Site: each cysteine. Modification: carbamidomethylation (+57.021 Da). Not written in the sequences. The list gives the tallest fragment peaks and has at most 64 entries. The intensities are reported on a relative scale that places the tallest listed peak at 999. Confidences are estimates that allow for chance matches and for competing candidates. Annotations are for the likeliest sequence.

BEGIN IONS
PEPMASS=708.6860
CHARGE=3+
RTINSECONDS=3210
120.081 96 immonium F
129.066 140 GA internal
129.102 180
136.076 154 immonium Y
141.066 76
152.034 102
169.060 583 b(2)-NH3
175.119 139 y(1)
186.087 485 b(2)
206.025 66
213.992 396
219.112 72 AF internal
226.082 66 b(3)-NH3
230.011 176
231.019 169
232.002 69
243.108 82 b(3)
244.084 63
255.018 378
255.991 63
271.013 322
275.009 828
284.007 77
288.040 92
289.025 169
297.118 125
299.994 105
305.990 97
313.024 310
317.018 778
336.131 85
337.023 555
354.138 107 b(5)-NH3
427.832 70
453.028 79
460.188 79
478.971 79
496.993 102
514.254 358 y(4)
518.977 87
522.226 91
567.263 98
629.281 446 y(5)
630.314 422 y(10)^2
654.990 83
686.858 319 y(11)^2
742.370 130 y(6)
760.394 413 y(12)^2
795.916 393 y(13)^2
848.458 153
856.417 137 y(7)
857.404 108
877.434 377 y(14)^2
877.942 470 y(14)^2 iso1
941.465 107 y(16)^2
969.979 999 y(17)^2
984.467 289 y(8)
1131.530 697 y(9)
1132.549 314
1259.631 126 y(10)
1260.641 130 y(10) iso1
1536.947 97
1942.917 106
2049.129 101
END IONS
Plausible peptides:
- GQGGAYAFLKFQNLDMAHR (prob. 99%)
Molecular formula: C95H142N28O26S | Calculated mass: 2123.0371 Da | From protein: Putative RNA-binding protein 15B (RBM15B, Q8NDT2) | Position in protein: 374-392 | Precursor neutral mass: 2123.036 Da | Residues whose order the peaks leave open: G1-Q2, G4-A5, M16-H18

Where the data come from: Taxonomy: Homo sapiens. Digestion: trypsin. Fragmentation was carried out by HCD.